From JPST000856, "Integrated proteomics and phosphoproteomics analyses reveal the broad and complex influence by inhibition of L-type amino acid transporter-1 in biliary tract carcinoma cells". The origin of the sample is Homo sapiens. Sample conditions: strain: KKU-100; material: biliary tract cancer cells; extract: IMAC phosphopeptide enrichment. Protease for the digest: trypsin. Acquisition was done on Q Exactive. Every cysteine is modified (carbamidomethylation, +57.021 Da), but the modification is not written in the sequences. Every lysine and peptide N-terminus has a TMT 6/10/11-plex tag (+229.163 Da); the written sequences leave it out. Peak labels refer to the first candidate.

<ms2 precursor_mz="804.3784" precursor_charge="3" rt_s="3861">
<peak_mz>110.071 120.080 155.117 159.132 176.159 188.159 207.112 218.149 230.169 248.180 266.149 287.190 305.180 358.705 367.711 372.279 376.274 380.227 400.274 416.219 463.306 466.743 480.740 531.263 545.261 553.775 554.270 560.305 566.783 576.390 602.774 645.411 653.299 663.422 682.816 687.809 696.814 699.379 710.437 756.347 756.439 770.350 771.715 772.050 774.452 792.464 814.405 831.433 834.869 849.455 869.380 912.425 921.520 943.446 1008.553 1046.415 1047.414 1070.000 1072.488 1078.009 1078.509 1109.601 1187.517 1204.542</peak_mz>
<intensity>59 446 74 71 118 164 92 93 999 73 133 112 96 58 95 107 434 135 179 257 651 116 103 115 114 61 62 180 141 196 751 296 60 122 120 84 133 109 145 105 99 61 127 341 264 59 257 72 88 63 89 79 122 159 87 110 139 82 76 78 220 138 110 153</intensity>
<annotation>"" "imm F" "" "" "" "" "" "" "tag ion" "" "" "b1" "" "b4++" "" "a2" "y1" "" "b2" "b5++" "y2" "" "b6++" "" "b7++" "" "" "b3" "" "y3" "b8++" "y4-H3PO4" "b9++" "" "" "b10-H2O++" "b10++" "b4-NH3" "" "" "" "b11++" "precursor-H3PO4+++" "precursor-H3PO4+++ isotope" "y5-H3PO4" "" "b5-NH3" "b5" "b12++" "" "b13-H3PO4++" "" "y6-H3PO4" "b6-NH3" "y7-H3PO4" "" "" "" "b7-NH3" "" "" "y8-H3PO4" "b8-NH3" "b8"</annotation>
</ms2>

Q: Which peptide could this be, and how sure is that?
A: GLCRDEEDTSFES[Phospho]LSK
Match confidence: 95%
Other possibilities: GLCRDEEDTS[Phospho]FESLSK - 5%

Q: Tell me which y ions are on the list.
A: y1, y2 and y3.

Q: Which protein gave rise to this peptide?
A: TRAF family member-associated NF-kappa-B activator (TANK, Q92844), residues 216 to 231.

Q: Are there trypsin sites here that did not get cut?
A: Missed cleavages: 1; C-terminal to R4.

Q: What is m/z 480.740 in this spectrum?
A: At m/z 480.740: b6++, corresponding to the first 6 residues (GLCRDE), charge 2+.